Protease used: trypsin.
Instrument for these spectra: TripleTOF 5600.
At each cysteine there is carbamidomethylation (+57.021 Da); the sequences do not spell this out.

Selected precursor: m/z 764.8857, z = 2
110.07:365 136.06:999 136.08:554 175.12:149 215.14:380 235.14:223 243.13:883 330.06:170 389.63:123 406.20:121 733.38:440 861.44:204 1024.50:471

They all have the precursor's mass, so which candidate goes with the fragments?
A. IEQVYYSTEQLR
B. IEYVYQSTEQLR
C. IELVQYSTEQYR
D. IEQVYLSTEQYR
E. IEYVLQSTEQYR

Result: B, IEYVYQSTEQLR. b and y ions matched to peaks: 3 for A, 6 for B, 2 for C, 2 for D and 4 for E.

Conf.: near certain, 99%
Peak assignments:
243.13 b2
136.08 Imm-Y
1024.50 y8
733.38 y6
215.14 a2
861.44 y7
175.12 y1
406.20 b3